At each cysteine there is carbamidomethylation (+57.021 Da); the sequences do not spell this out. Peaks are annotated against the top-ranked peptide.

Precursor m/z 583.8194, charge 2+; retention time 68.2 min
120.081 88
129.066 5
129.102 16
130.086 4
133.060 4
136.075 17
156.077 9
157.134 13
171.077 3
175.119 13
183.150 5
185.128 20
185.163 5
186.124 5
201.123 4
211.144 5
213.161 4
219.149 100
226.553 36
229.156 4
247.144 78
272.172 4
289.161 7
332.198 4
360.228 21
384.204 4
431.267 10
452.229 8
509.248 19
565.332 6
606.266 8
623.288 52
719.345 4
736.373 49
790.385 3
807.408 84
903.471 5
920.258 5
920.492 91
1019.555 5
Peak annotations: 175.119 = y1, 289.161 = y3, 452.229 = y4, 509.248 = y5, 623.288 = y6, 736.373 = y7, 807.408 = y8, 920.492 = y9, 1019.555 = y10, 247.144 = b2, 360.228 = b3, 431.267 = b4, 606.266 = y6-NH3, 719.345 = y7-NH3, 790.385 = y8-NH3, 903.471 = y9-NH3, 219.149 = a2, 157.134 = internal-IA-CO, 185.128 = internal-IA, 185.163 = internal-VI-CO, 213.161 = internal-VI, 120.081 = immonium F, 136.075 = immonium Y
Likeliest peptide: FVIAINGYGGR - 99%
Mods: none
Precursor mass error: -0.1 ppm
Bond coverage: 9 of 10
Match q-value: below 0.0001
From protein: Flagellar hook protein FlgE (Ferpe_0033, H9U9K2)
Organism: Fervidobacterium pennivorans
Order not fixed by the main ion series: none

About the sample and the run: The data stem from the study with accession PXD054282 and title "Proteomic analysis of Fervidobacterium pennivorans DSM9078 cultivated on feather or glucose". Source species: Fervidobacterium pennivorans DSM 9078. The sample: strain: DSM 9078; genome: CP003260. The proteins were cleaved with trypsin. Spectrometer: Orbitrap Exploris 480.